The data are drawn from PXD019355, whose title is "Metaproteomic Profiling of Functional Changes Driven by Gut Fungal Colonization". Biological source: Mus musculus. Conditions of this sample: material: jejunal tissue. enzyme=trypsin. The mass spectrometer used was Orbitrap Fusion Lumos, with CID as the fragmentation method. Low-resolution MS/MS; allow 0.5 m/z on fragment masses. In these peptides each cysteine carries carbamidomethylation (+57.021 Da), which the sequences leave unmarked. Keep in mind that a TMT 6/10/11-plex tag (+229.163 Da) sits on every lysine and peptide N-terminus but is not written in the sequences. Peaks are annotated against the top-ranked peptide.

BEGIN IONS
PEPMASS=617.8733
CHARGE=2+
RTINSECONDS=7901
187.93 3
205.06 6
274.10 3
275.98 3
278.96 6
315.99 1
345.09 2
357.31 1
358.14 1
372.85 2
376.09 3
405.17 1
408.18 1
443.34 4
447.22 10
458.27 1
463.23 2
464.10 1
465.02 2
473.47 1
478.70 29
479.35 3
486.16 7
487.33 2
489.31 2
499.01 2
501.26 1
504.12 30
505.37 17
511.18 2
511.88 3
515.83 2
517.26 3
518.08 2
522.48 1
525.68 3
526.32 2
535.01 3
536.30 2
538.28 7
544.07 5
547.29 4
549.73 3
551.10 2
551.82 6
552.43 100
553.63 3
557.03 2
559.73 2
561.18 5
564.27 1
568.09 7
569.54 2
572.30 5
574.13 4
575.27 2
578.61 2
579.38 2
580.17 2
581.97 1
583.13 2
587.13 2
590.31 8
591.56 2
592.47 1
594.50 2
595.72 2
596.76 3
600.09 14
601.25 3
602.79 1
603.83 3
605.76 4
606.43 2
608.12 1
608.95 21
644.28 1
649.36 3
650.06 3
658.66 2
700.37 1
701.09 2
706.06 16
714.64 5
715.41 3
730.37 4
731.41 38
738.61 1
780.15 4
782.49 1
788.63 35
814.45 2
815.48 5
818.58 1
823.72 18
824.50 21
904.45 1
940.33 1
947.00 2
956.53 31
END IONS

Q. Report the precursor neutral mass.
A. Computed: 1233.732 Da. Method: (m/z − 1.00728) × 2.

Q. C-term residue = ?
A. Leucine or isoleucine (L/I)

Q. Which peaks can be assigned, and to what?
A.
447.22 y4
504.12 y5 +G
730.37 y7 +LL
505.37 b2 +QF
731.41 b4 +LL
788.63 b5 +G
956.53 b7 +PA
600.09 b3-H2O
590.31 a3
608.95 prec-H2O++

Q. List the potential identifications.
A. QFLLGPAFL
Probability correct: 0.95
Also possible: n/a

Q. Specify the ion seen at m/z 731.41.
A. The ion b4 gives the peak at m/z 731.41; it corresponds to the first 4 residues (QFLL), charge 1+.